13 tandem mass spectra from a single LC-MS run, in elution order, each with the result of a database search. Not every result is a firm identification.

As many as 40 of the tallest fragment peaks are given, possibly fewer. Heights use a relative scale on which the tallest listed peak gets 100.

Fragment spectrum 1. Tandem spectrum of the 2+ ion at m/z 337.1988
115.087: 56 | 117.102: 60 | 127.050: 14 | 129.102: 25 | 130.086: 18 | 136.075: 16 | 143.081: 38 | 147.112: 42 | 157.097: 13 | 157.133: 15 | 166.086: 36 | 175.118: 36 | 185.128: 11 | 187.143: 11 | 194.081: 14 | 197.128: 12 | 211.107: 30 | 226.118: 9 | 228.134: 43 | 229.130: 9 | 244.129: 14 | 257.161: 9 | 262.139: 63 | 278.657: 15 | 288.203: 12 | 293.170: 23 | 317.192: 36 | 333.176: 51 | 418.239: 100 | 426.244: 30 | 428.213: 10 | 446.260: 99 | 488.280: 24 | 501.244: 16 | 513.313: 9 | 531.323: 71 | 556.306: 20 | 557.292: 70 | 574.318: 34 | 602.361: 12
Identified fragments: 262.14 -> y2 | 115.09 -> a2 | 333.18 -> y3 | 147.11 -> y1 | 143.08 -> b2 | 129.10 -> y1-H2O | 130.09 -> y1-NH3 | 244.13 -> y2-H2O
Assignment: AAVVADK
Confidence: fairly high, 90%
Bond coverage: 4 of 6; Observed mass: 672.383 Da

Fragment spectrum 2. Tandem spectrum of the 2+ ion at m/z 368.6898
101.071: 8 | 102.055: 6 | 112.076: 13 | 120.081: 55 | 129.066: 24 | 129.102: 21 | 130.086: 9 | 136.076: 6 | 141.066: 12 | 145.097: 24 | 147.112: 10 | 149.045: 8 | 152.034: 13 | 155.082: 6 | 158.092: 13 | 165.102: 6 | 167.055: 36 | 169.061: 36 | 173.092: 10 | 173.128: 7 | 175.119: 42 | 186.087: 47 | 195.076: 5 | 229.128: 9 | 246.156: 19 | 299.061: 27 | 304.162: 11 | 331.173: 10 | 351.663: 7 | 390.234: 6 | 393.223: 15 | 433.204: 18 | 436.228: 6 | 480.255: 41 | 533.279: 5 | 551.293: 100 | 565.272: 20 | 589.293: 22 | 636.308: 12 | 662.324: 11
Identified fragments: 551.29 -> y5 | 120.08 -> Imm-F | 186.09 -> b2 | 175.12 -> y1 | 480.26 -> y4 | 169.06 -> b2-NH3 | 246.16 -> y2 | 393.22 -> y3 | 158.09 -> a2 | 662.32 -> y6-NH3 | 331.17 -> y6-H2O++ | 229.13 -> a3 | 101.07 -> Imm-Q | 533.28 -> y5-H2O
Assignment: GQASFAR
Confidence: fairly high, 95%
Bond coverage: 5 of 6; Observed mass: 735.365 Da

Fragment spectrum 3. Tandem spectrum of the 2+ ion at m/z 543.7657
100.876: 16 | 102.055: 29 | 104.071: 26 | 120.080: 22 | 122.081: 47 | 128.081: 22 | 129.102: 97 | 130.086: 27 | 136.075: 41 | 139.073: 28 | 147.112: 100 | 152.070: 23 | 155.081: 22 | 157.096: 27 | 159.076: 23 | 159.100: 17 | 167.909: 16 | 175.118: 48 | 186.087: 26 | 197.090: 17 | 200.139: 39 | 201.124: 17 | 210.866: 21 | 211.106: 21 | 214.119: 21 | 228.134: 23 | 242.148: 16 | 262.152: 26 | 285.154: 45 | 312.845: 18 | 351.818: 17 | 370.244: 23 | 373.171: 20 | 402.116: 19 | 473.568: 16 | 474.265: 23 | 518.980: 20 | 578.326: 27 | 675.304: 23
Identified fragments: no ion series assigned
Assignment: not identified
Observed mass: 1085.517 Da

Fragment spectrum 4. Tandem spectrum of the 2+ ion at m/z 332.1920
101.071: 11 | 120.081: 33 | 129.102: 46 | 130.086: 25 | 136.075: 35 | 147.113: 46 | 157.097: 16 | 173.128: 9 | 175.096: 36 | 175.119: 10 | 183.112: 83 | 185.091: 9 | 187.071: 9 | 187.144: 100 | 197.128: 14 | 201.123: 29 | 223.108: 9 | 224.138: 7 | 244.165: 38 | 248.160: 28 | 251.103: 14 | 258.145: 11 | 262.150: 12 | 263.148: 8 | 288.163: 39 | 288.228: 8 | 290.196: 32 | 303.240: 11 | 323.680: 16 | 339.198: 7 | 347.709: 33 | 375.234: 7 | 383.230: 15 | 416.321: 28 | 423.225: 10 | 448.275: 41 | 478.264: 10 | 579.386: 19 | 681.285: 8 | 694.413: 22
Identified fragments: no ion series assigned
Assignment: no peptide assigned
Observed mass: 662.369 Da

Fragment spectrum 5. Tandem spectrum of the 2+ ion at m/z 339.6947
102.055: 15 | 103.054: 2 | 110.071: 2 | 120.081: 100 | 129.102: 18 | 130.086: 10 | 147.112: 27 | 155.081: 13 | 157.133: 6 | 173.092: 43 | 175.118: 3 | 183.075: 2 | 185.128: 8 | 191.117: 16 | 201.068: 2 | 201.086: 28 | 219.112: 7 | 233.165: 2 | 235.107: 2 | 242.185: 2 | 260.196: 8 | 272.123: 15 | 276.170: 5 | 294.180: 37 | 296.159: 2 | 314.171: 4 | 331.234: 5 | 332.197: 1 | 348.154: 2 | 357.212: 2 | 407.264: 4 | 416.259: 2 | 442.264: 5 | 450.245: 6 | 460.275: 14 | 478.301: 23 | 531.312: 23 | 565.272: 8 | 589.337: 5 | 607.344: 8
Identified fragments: no ion series assigned
Assignment: unassigned
Observed mass: 677.375 Da

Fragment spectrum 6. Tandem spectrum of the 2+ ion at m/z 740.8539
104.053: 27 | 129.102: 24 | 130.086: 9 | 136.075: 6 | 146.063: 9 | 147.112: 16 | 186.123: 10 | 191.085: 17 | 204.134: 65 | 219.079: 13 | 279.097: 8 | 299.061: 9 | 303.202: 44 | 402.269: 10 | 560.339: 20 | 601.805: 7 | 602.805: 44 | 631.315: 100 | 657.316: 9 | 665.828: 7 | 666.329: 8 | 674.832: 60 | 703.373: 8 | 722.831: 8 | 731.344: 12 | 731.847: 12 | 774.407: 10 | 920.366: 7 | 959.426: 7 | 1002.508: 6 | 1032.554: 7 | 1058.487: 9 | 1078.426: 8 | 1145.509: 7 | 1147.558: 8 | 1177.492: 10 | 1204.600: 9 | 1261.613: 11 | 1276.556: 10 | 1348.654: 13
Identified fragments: 731.85 -> parent-H2O++ | 774.41 -> y7 | 703.37 -> y6 | 279.10 -> b2 | 601.81 -> y11++ | 1002.51 -> y9 | 136.08 -> Imm-Y
Assignment: YDAEDLAAAKEER
Confidence: low, 45%
Not ruled out: MVAEGEESSDLKGK as its M+1 isotope (very low, 10%)
The evidence is split between these peptides.
Observed mass: 1479.693 Da

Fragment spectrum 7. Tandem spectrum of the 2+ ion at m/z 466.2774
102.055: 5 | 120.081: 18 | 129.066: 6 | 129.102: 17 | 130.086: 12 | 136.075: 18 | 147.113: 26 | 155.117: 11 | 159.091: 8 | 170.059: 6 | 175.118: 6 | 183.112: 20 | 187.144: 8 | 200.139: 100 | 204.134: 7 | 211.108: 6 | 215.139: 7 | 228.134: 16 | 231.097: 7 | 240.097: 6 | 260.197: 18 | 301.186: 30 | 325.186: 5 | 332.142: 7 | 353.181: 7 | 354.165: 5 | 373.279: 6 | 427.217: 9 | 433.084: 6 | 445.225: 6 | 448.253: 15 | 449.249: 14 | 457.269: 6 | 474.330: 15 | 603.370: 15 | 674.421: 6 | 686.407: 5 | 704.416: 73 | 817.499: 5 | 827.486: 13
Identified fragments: 200.14 -> a2 | 704.42 -> y6 | 301.19 -> a3 | 147.11 -> y1 | 260.20 -> y2 | 129.10 -> y1-H2O | 228.13 -> b2 | 474.33 -> y4 | 603.37 -> y5 | 130.09 -> y1-NH3 | 187.14 -> internal LT-CO | 231.10 -> internal TE | 215.14 -> internal LT | 332.14 -> internal TET | 211.11 -> b2-NH3 | 457.27 -> parent-H2O++ | 445.23 -> internal LTET | 373.28 -> y3 | 102.06 -> Imm-E | 686.41 -> y6-H2O | 817.50 -> y7
Assignment: NLTETLLK
Confidence: high, 99%
Bond coverage: 7 of 7; Observed mass: 930.540 Da

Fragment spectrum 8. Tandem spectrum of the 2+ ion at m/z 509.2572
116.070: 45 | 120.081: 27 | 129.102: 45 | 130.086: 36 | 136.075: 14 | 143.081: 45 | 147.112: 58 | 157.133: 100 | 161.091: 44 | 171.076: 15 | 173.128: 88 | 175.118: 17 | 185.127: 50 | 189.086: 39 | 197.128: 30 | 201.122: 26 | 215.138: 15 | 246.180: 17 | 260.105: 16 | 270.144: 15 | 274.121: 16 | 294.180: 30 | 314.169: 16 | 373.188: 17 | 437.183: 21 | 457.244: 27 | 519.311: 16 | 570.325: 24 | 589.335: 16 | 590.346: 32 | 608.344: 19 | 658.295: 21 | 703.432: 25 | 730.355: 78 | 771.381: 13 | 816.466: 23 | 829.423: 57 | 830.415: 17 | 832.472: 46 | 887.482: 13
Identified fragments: 730.36 -> y5 | 147.11 -> y1 | 829.42 -> y6 | 129.10 -> y1-H2O | 161.09 -> a2 | 189.09 -> b2 | 130.09 -> y1-NH3 | 294.18 -> y2 | 120.08 -> Imm-F | 457.24 -> y3 | 570.33 -> y4 | 437.18 -> internal C[+57.0215]LY | 373.19 -> internal VC[+57.0215]L | 171.08 -> b2-H2O | 270.14 -> b3-H2O | 136.08 -> Imm-Y
Assignment: STVC[+57.0215]LYFK
Confidence: high, 98%
Bond coverage: 6 of 7; Observed mass: 1016.500 Da

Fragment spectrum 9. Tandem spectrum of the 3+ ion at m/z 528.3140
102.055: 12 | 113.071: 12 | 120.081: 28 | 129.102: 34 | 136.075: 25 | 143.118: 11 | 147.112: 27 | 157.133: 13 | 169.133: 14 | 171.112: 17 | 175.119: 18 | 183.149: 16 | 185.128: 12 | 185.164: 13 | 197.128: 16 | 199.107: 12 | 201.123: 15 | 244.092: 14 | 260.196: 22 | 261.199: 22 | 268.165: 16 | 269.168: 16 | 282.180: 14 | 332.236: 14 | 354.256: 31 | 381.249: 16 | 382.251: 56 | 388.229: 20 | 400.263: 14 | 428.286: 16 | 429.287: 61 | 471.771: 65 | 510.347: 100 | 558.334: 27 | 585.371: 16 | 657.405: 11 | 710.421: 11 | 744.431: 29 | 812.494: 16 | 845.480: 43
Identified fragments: no ion series assigned
Assignment: unassigned
Observed mass: 1581.920 Da

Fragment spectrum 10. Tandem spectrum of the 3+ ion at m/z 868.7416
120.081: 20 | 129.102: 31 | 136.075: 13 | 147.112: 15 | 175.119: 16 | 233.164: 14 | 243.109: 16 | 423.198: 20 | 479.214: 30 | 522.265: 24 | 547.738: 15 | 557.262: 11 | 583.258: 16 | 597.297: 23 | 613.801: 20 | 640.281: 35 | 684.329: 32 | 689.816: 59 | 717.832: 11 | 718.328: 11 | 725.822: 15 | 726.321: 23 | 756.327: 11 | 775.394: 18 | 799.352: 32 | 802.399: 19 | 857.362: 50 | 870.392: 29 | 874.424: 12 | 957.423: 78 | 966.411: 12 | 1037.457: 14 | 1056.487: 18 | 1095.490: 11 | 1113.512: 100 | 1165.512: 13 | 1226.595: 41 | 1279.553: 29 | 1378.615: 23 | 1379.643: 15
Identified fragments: no ion series assigned
Assignment: unidentified
Observed mass: 2603.203 Da

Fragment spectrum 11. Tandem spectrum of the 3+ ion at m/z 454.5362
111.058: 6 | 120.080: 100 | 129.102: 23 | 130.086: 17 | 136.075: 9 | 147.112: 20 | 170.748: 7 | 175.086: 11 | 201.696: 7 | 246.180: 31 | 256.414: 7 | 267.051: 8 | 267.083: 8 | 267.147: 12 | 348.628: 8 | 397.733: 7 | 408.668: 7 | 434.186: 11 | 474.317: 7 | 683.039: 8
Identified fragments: no ion series assigned
Assignment: unassigned
Observed mass: 1360.587 Da

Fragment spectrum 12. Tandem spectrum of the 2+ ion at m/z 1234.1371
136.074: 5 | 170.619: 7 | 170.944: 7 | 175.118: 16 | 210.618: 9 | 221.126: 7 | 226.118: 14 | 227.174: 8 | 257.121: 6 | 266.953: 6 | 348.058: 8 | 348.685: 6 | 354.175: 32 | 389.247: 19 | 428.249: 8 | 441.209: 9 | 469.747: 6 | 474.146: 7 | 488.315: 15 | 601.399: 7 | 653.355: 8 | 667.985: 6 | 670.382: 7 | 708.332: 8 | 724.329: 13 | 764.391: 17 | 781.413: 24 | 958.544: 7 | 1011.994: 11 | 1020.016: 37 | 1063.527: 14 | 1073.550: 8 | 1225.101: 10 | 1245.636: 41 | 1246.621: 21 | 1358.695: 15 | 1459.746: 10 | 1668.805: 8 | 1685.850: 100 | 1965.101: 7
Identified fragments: no ion series assigned
Assignment: no reliable match
Observed mass: 2466.260 Da

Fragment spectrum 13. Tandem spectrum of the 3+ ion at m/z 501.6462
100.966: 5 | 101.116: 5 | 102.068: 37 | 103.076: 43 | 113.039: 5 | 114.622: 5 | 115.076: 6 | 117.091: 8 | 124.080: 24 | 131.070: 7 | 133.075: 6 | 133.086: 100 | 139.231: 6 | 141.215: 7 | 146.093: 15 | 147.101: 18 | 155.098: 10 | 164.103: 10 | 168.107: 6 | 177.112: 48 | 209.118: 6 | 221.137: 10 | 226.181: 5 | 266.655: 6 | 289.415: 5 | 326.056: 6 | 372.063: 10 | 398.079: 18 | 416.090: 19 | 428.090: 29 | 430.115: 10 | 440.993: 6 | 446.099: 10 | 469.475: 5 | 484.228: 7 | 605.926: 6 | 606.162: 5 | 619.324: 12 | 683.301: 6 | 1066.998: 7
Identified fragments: no ion series assigned
Assignment: unknown
Observed mass: 1501.917 Da

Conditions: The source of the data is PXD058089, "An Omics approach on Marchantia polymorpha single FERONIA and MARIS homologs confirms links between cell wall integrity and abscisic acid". Species: Marchantia polymorpha. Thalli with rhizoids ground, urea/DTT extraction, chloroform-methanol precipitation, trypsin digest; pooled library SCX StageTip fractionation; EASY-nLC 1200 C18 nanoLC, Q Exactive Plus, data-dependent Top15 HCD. Experimental condition: run type: fraction series; material: thallus with rhizoids; pooled conditions: Tak-1, Tak-2, Mpfer-1, Mpmri-1; extract: strong cation exchange fractionation; fraction: SCX fraction 6. Protease used: trypsin. Fragment spectra were generated by HCD and measured on Q Exactive Plus.